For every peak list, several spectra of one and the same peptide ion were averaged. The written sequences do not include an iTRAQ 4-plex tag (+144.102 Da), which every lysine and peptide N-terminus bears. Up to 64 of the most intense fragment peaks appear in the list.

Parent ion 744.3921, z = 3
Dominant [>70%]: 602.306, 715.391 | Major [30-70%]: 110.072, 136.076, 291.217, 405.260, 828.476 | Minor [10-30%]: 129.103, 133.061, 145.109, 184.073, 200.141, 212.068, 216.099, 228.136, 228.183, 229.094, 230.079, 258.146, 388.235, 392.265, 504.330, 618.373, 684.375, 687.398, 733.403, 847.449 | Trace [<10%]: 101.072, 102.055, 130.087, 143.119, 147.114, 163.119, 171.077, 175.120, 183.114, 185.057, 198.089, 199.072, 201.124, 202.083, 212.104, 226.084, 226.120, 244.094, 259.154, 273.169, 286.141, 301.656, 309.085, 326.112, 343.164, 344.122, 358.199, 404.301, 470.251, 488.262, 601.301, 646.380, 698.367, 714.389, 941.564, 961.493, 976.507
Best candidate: QNTNIIINTNNNDNVNK
Confidence: 0.99
Close rivals: none close
Modifications: only the fixed ones
Elemental formula: C86[13C]6H155N29[15N]2O33
Residues the ladder does not order: N2-T3, N8-N10
Peak labels: 101.072 is immonium Q; 145.109 is cleaved tag; 198.089 is internal NT-H2O; 200.141 is internal NI-CO; 202.083 is internal ND-CO; 216.099 is internal NT; 228.136 is internal NI; 229.094 is internal NN; 230.079 is internal ND; 273.169 is b1+; 291.217 is y1+; 344.122 is internal NND; 358.199 is y5-H2O++; 388.235 is y2-NH3+; 405.260 is y2+; 470.251 is b3-H2O+; 488.262 is b3+; 504.330 is y3+; 602.306 is b4+; 618.373 is y4+; 687.398 is a5+; 698.367 is b5-NH3+; 715.391 is b5+; 733.403 is y5+; 828.476 is b6+; 847.449 is y6+; 941.564 is b7+; 961.493 is y7+

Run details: The origin of the sample is Plasmodium falciparum. Fragmentation by HCD.